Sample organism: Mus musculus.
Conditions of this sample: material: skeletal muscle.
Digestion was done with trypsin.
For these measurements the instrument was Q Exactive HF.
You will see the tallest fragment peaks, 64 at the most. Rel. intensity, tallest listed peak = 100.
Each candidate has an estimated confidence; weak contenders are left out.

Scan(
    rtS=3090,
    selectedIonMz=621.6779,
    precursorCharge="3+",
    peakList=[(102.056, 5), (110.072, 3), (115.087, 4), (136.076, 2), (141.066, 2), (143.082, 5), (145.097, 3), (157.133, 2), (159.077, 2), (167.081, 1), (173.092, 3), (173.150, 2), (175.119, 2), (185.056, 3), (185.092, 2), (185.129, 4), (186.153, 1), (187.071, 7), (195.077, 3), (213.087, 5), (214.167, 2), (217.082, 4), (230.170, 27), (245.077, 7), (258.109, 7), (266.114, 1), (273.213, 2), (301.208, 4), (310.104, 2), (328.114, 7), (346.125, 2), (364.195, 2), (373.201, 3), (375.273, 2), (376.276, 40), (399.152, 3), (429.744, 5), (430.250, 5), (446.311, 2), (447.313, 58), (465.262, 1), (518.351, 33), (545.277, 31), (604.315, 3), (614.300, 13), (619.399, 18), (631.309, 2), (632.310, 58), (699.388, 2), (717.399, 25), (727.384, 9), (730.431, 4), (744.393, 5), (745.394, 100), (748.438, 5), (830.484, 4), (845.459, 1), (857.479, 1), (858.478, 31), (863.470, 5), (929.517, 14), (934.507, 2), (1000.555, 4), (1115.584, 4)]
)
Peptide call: (tmt)-AEDSLLAADETAAK(tmt) 0.99
Modifications: a TMT 6/10/11-plex tag on the N-terminus and a TMT 6/10/11-plex tag on K14
Elemental formula: C74[13C]8H137N17[15N]2O29
Calculated monoisotopic mass: 1862.0039 Da
Cleavages seen: 13 of 13
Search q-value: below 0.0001
Protein match: Tropomyosin 1, alpha (Tpm1, F8WID5)
Protein positions: 67-80
Peak assignments: b5 at 745.394 | y2 at 447.313 | b4 at 632.310 | y1 at 376.276 | y3 at 518.351 | b6 at 858.478 | b3 at 545.277 | tag ion at 230.170 | a5 at 717.399 | y4 at 619.399 | b7 at 929.517 | b4-18 at 614.300 | b5-18 at 727.384 | ED internal at 245.077 | AAD internal at 258.109 | AD internal at 187.071 | DET-18 internal at 328.114 | b2 at 430.250 | AA internal at 143.082 | y5 at 748.438 | y6 at 863.470 | imm(E) at 102.056 | ED-28 internal at 217.082 | AA-28 internal at 115.087 | b9 at 1115.584 | b1 at 301.208 | a6 at 830.484 | LA internal at 185.129 | y5-18 at 730.431 | b8 at 1000.555 | TA-28 internal at 145.097 | a4 at 604.315 | TA internal at 173.092 | y7 at 934.507 | DET internal at 346.125 | AD-28 internal at 159.077 | a1 at 273.213 | LA-28 internal at 157.133 | y6-18 at 845.459